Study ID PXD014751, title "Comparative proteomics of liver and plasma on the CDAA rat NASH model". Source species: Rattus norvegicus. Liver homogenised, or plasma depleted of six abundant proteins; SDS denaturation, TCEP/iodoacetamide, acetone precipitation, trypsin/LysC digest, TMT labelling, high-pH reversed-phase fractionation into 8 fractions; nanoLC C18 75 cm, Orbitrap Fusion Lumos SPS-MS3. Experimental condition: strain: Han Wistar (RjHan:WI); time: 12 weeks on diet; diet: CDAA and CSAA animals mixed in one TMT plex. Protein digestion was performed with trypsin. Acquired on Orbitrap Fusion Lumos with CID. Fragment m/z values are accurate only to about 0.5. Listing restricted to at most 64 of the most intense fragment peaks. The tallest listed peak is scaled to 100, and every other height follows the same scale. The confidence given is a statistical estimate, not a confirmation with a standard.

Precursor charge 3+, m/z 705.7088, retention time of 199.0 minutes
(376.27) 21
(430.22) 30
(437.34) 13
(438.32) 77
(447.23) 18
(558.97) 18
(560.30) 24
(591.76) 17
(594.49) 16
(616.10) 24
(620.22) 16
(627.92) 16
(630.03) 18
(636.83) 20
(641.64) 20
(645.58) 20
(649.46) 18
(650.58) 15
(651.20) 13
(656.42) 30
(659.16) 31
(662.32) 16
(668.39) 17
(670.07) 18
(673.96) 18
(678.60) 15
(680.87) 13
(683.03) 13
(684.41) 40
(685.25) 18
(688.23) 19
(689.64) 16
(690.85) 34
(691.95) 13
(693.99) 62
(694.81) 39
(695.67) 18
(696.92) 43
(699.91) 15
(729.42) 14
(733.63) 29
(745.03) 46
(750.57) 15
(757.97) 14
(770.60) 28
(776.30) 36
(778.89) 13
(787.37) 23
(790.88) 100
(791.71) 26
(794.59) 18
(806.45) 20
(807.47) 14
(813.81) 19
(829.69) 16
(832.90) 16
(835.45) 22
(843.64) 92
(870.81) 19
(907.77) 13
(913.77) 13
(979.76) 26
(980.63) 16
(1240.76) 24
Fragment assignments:
430.22: y4
438.32: b5^2
558.97: b7^2
594.49: b8^2
616.10: y6
630.03: b9^2
678.60: y13^2
693.99: b10^2
699.91: prec-H2O^3
729.42: y7
750.57: b11^2
843.64: b13^2
1240.76: y12
Assignment: [TMT6plex]-C[Carbamidomethyl]DRVDQLAAQLADLAAR (confidence 99%)
Chemical formula: C85[13C]4H152N27[15N]O29S | Mass error: -2.8 ppm | Intensity explained: 27% | Bond coverage: 8 of 16 | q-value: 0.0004 | Species: Rattus norvegicus | Neutral mass: 2114.105 Da | Order not fixed by the main ion series: C1-V4, Q6-L7, A12-D13, L14-R17